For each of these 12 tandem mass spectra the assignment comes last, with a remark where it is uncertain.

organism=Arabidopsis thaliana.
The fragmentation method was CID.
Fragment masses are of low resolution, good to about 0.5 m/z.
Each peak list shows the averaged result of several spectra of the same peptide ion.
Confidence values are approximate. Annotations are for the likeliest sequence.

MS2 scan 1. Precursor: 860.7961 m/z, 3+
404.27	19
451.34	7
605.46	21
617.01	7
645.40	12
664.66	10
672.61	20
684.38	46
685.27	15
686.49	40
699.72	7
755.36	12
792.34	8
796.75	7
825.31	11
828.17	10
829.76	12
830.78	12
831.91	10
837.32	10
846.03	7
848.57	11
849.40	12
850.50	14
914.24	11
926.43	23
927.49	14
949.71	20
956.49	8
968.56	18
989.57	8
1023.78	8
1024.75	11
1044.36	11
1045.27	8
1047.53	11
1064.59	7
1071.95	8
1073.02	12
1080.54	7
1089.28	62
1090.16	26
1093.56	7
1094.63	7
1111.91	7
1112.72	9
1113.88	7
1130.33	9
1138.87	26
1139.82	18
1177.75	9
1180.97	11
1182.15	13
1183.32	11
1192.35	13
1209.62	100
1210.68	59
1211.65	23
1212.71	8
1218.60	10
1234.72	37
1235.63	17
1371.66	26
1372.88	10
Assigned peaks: 404.27: b1, 605.46: y12²⁺, 645.40: b3, 684.38: y7, 685.27: y7+i, 686.49: b11²⁺, 755.36: y8, 792.34: b4, 828.17: b13²⁺, 849.40: b5, 926.43: y10, 927.49: y10+i, 968.56: y20²⁺, 1047.53: b8-NH3, 1064.59: b8, 1089.28: y22²⁺, 1177.75: b9, 1209.62: y12, 1210.68: y12+i, 1234.72: b10, 1235.63: b10+i, 1371.66: b11
Rank 1: (itraq8)-VLQFGGGTLGHPWGNAPGAVANR (0.99)
PTMs: an iTRAQ 8-plex tag on the N-terminus

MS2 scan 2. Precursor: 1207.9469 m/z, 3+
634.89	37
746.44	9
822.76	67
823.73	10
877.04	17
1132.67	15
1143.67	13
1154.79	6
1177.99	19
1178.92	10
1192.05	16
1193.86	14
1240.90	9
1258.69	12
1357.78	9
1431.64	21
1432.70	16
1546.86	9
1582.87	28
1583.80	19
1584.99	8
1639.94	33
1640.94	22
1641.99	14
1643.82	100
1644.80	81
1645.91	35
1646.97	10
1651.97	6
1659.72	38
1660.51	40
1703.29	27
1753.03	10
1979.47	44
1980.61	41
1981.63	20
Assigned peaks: 634.89: b7²⁺, 746.44: y4, 822.76: b10²⁺, 877.04: y13²⁺, 1143.67: y7, 1177.99: y18²⁺, 1431.64: b8, 1432.70: b8+i, 1582.87: y11, 1583.80: y11+i, 1639.94: y12, 1640.94: y12+i, 1643.82: b10, 1644.80: b10+i, 1753.03: y13
Rank 1: (itraq8)-WFDTNYHYIVPELGPEVNFSYASHK(itraq8) (0.90)
PTMs: an iTRAQ 8-plex tag on the N-terminus and an iTRAQ 8-plex tag on K25

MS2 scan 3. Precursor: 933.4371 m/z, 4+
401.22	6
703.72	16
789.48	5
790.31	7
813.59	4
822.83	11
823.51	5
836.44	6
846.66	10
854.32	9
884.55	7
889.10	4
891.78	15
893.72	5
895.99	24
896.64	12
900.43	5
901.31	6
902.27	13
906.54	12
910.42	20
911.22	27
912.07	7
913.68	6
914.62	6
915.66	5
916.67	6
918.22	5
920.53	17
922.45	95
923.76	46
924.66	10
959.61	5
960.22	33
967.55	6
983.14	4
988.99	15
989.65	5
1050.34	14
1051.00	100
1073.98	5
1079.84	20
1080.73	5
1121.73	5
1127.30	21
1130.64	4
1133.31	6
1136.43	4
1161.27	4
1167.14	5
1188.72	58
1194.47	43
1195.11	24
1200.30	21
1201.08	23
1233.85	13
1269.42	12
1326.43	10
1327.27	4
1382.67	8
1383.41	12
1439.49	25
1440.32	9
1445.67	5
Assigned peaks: 836.44: y8-H2O, 854.32: y8, 1121.73: b8, 1194.47: y11, 1233.85: b20²⁺, 1269.42: b21²⁺, 1326.43: b22²⁺, 1382.67: b23²⁺, 1439.49: b24²⁺
Rank 1: (itraq8)-GADIPTYVMGVNEQDYGHDVANIISNASC(cam)TTN (0.60)

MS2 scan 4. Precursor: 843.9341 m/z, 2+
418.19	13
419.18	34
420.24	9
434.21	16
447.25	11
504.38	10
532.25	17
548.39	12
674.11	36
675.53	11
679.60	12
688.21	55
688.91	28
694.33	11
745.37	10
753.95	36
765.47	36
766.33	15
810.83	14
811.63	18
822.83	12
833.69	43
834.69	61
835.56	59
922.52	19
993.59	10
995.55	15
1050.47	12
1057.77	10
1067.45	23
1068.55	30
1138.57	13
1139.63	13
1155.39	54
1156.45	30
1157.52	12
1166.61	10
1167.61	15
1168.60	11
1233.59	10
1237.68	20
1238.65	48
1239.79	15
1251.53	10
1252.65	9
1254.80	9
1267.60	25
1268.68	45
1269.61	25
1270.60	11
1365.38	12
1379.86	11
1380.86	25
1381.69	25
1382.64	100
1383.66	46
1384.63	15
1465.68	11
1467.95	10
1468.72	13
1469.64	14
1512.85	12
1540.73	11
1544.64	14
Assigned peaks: 419.18: b1, 420.24: b1+i, 504.38: a2, 532.25: b2, 675.53: b3-NH3, 694.33: y6, 765.47: y7, 766.33: y7+i, 834.69: parent-H2O²⁺, 922.52: b5, 993.59: b6, 995.55: y9, 1050.47: b7, 1138.57: y10-NH3, 1155.39: y10, 1156.45: y10+i, 1251.53: y11-NH3, 1252.65: y11-NH3+i, 1268.68: y11, 1269.61: y11+i, 1382.64: b10-NH3, 1383.66: b10-NH3+i, 1512.85: b11
Rank 1: (itraq8)-NIC(cam)TEAGMFAIR (0.99)
PTMs: an iTRAQ 8-plex tag on the N-terminus and carbamidomethylation on C3

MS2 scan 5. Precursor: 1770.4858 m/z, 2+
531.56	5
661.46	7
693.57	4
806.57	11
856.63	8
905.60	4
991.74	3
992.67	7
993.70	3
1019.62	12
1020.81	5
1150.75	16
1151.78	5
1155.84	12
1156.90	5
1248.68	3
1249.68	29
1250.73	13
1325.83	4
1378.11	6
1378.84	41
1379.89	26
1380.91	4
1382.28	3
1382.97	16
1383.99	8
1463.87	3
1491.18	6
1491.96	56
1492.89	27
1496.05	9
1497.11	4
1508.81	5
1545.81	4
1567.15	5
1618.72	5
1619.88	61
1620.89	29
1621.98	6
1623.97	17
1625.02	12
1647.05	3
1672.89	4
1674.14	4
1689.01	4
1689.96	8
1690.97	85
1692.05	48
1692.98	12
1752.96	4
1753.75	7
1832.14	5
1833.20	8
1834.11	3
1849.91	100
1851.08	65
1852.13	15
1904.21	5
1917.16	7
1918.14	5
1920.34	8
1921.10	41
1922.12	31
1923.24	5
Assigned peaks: 531.56: b2, 693.57: y3, 806.57: y4, 856.63: b5, 905.60: y5, 991.74: a6, 992.67: y6, 993.70: y6+i, 1019.62: b6, 1020.81: b6+i, 1150.75: b7, 1151.78: b7+i, 1155.84: y7, 1156.90: y7+i, 1249.68: b8, 1250.73: b8+i, 1325.83: y9, 1378.84: b9, 1379.89: b9+i, 1382.97: y10, 1383.99: y10+i, 1463.87: a10, 1491.96: b10, 1492.89: b10+i, 1496.05: y11, 1497.11: y11+i, 1567.15: y12, 1619.88: b11, 1620.89: b11+i, 1623.97: y13, 1625.02: y13+i, 1672.89: b12-H2O, 1690.97: b12, 1692.05: b12+i, 1752.96: y14, 1832.14: y15-H2O, 1849.91: y15, 1851.08: y15+i, 1904.21: y16-NH3, 1917.16: b14, 1918.14: b14+i, 1921.10: y16, 1922.12: y16+i
Rank 1: (itraq8)-LLEPVYMVEIQAPEGALGGIYSVLNQK(itraq8) (0.99)
PTMs: an iTRAQ 8-plex tag on the N-terminus and an iTRAQ 8-plex tag on K27

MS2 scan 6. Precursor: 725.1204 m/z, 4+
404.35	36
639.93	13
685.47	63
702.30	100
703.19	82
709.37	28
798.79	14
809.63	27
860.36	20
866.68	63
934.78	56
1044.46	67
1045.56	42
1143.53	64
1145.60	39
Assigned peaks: 702.30: y14²⁺, 809.63: y16²⁺, 866.68: y18²⁺
Rank 1: (itraq8)-DDSVLQFGGGTLGHPWGNAPGAVANR (0.60)

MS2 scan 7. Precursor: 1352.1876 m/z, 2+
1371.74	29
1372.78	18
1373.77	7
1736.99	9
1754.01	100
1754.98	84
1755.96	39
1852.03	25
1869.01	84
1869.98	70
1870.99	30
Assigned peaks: 1371.74: b8, 1372.78: b8+i, 1736.99: b12-NH3, 1754.01: b12, 1754.98: b12+i, 1852.03: y16 or b13-NH3, 1869.01: b13, 1869.98: b13+i
Rank 1: (itraq8)-YRVENLYEGPLDDQYANAIR (0.60)

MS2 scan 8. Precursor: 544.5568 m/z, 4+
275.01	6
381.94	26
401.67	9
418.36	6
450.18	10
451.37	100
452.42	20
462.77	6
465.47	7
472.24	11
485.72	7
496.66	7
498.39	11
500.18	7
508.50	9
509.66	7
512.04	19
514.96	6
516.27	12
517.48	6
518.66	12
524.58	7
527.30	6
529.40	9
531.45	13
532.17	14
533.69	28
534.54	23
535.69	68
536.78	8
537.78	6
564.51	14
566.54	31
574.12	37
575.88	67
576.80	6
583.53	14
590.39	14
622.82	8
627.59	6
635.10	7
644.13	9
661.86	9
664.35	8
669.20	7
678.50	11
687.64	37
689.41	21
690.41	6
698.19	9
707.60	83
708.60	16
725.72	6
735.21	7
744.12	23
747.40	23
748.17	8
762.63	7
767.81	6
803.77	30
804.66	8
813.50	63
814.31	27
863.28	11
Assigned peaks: 381.94: y4²⁺, 418.36: b1, 451.37: y1, 452.42: y1+i, 590.39: b3, 627.59: b9²⁺, 644.13: y8²⁺, 687.64: y9²⁺, 689.41: b4, 690.41: b4+i, 707.60: b10²⁺, 744.12: y10²⁺, 762.63: y4, 813.50: b12²⁺, 863.28: b13²⁺
Rank 1: (itraq8)-LGDVISVHQC(cam)PDVK(itraq8) (0.99)
PTMs: an iTRAQ 8-plex tag on the N-terminus, carbamidomethylation on C10 and an iTRAQ 8-plex tag on K14

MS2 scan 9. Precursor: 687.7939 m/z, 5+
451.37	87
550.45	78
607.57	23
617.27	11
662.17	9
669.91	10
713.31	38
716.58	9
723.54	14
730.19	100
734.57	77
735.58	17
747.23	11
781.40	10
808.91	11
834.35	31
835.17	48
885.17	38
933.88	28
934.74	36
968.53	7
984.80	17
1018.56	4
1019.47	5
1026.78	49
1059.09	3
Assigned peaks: 451.37: y1, 550.45: y2, 734.57: y11²⁺, 834.35: y13²⁺, 933.88: b12²⁺, 968.53: y22³⁺, 984.80: b13²⁺, 1026.78: y17²⁺
Rank 1: (itraq8)-VETGM(ox)IK(itraq8)PGMVVTFAPTGLTTEVK(itraq8) (0.60) or (itraq8)-VETGMIK(itraq8)PGM(ox)VVTFAPTGLTTEVK(itraq8) (0.30)
Too few site-determining ions to place the modification firmly.

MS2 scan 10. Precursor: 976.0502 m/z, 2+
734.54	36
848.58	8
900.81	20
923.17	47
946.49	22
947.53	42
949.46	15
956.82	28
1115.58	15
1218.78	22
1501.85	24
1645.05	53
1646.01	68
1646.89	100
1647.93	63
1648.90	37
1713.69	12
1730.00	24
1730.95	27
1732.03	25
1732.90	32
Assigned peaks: 734.54: b4, 1115.58: b7, 1501.85: y11-NH3
Rank 1: (itraq8)-QIGMFSFTGLNK(itraq8) (0.60)

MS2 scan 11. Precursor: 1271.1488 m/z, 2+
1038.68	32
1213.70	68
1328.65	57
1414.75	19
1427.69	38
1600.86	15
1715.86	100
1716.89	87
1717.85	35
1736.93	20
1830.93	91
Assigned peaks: 1213.70: b8, 1328.65: y8, 1414.75: b10, 1427.69: y9, 1600.86: b11, 1715.86: b12, 1716.89: b12+i, 1830.93: b13
Rank 1: (itraq8)-YPIEHGIVSNWDDMEK(itraq8) (0.90)
PTMs: an iTRAQ 8-plex tag on the N-terminus and an iTRAQ 8-plex tag on K16

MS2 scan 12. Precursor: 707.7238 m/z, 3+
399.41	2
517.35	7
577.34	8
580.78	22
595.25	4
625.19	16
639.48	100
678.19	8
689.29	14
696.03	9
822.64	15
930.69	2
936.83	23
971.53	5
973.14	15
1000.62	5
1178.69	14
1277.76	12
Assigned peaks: 517.35: b2, 577.34: y5, 580.78: b8-H2O²⁺, 639.48: b9²⁺, 822.64: b13²⁺, 936.83: b15²⁺, 1000.62: y10, 1178.69: b8, 1277.76: b9
Rank 1: (itraq8)-VLLQDFTGVPAVVDLAC(cam) (0.90)
PTMs: an iTRAQ 8-plex tag on the N-terminus and carbamidomethylation on C17